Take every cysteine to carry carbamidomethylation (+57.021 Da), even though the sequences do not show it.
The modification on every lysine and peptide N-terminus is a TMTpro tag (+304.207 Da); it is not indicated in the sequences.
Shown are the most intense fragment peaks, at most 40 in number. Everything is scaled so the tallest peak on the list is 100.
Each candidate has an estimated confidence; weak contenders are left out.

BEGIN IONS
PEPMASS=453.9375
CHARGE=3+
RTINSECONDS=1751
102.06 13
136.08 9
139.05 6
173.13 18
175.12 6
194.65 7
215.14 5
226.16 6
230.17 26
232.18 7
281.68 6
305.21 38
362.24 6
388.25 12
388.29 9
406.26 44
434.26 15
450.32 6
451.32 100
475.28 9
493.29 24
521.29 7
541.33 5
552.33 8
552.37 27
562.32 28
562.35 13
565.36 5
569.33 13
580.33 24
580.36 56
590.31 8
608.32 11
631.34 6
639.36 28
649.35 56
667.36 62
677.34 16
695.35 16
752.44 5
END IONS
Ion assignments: 451.32 (y1) | 226.16 (y1++) | 580.36 (y2) | 434.26 (y5++) | 406.26 (b1) | 493.29 (b2) | 580.33 (b3) | 667.36 (b4) | 562.35 (y2-H2O) | 281.68 (y2-H2O++) | 475.28 (b2-H2O) | 562.32 (b3-H2O) | 649.35 (b4-H2O) | 552.33 (a3) | 639.36 (a4) | 102.06 (imm E) | 305.21 (cleaved tag)
Interpretation: TSSSIEK (confidence 99%)
Modified residues: only the fixed ones; Monoisotopic mass: 1358.7902 Da; Bond coverage: 6 of 6; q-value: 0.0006; Order taken from the database: none

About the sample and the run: Biological source: Arabidopsis thaliana. Conditions of this sample: material: seedlings; medium: MS solid medium. Digestion enzyme: trypsin. For these measurements the instrument was Q Exactive HF and fragmentation was done by HCD.